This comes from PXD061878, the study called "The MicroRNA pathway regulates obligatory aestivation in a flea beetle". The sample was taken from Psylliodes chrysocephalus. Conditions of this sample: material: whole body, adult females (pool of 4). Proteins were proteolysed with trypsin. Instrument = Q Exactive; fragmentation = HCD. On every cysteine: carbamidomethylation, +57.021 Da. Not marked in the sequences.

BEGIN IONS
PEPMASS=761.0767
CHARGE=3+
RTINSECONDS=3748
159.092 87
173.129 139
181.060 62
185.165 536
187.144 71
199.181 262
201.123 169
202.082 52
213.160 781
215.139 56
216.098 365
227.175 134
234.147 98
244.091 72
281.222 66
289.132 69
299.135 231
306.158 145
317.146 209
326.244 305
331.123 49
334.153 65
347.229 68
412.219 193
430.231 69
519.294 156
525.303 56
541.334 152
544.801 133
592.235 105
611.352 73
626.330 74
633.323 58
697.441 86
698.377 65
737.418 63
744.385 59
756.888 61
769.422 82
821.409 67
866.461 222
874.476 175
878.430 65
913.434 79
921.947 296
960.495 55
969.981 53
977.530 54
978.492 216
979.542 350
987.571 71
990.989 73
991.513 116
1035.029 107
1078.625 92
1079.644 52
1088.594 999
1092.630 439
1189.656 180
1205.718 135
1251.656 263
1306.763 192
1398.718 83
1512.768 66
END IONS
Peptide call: VLIISNENFYPYMRPPLSK (0.99)
PTMs: none
Theoretical neutral mass: 2280.1977 Da
Intensity explained: 60%
Bond coverage: 13 of 18
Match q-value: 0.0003
Measured neutral mass: 2280.208 Da
Residues the ladder does not order: V1-L2, P11-M13, S18-K19
Fragment assignments: 173.129 IS-CO internal, 185.165 a2+, 199.181 LI-CO internal, 201.123 IS internal, 202.082 SN internal, 213.160 b2+, 216.098 NE-CO internal, 227.175 LI internal, 234.147 y2+, 244.091 NE internal, 326.244 b3+, 331.123 SNE internal, 347.229 y3+, 541.334 y5+, 544.801 y9++, 626.330 y10++, 697.441 y6+, 756.888 y12++, 821.409 y13++, 866.461 b8-NH3+, 878.430 y14++, 913.434 y15-NH3++, 921.947 y15++, 969.981 y16-NH3++, 978.492 y16++, 1035.029 y17++, 1088.594 y9+, 1251.656 y10+, 1398.718 y11+, 1512.768 y12+